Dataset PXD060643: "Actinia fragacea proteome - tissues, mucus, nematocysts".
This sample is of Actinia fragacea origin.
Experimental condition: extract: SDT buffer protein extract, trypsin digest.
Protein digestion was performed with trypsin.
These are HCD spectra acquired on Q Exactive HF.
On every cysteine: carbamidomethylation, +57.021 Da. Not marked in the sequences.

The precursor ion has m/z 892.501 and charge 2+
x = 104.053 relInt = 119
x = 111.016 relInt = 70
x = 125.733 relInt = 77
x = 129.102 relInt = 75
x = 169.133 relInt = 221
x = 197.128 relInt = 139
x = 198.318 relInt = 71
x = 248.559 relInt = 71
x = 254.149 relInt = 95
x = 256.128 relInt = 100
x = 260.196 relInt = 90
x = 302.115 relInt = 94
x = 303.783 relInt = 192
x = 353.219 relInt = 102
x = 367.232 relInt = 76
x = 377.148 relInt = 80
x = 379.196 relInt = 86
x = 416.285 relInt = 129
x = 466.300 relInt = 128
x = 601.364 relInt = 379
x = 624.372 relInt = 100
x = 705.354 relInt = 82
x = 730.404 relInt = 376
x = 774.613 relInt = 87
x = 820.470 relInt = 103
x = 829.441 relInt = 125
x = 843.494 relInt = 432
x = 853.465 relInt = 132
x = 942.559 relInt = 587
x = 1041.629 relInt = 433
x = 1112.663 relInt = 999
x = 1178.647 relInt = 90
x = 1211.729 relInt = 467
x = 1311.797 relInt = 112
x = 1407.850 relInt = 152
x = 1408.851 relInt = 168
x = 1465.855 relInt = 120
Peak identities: {"y(2)+ +IK": 260.196, "y(4)+ +GV": 416.285, "y(6)+ +GQ": 601.364, "y(7)+ +E": 730.404, "y(8)+ +L": 843.494, "y(9)+ +V": 942.559, "y(10)+ +V": 1041.629, "y(11)+ +A": 1112.663, "y(12)+ +V": 1211.729, "y(14)+ +PV": 1407.850, "b(4)+": 377.148, "y(1)-H2O+": 129.102, "b(3)-H2O+": 302.115, "internal-PV-CO": 169.133, "internal-PV": 197.128, "internal-GPV": 254.149, "internal-TGP": 256.128, "internal-GPVV": 353.219, "internal-PVVA": 367.232, "internal-PVVAV": 466.300, "M immonium": 104.053, "y(14)+ isotope": 1408.851}
Suggested sequence: MSTGPVVAVVLEGQGVIK
Confidence: 99%
Modified residues: none | Formula: C79H138N20O24S | Theoretical neutral mass: 1782.9914 Da | Explained intensity: 78% | Cleavage: one end was not made by the enzyme | Order not fixed by the main ion series: M1-G4, P5-V6, G13-Q14, G15-V16, I17-K18